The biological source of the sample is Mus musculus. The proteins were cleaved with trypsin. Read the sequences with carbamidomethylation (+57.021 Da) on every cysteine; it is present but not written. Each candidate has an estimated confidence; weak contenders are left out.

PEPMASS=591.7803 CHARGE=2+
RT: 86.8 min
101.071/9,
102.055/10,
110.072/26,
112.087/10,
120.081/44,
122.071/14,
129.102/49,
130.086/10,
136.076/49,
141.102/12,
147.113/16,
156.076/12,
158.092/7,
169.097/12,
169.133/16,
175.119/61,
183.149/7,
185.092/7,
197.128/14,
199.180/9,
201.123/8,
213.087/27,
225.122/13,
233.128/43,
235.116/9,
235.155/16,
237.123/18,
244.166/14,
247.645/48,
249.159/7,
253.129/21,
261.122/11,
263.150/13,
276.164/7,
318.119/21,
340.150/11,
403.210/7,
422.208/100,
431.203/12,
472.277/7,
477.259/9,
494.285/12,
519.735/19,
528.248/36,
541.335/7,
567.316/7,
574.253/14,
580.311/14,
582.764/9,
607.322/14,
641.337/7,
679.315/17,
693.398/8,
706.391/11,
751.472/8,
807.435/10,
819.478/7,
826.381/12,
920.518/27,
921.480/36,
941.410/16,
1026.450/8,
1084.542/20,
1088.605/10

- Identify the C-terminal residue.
  It is arginine (R).

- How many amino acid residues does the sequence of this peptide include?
  A total of 9 residues.

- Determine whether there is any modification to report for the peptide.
  Yes, the peptide bears formylation on the N-terminus.

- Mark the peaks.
  * 112.09 = R-NH3 immonium
* 120.08 = F immonium
* 136.08 = Y immonium
* 158.09 = y1-NH3
* 175.12 = y1
* 197.13 = a2
* 225.12 = b2
* 340.15 = b3
* 422.21 = y6(2+)
* 477.26 = y3-NH3
* 494.29 = y3
* 519.74 = y8-NH3(2+)
* 528.25 = y8(2+)
* 574.25 = b5
* 679.32 = y5-NH3
* 826.38 = y6-NH3
* 941.41 = y7-NH3

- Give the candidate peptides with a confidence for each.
  (fo)-VPDFSDYRR
Certainty: 0.85
Lower-ranked matches: other, probability 0.15

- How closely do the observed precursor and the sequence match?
  The error is -0.4 ppm, given a calculated m/z of 591.7805.

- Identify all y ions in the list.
  y1, y3, y6 and y8.

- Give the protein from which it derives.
  Cytochrome b-c1 complex subunit Rieske, mitochondrial (Uqcrfs1, Q9CR68), residues 85 to 93.

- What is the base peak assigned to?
  Assignment for m/z 422.208: y6(2+), i.e. the last 6 residues (FSDYRR), charge 2+.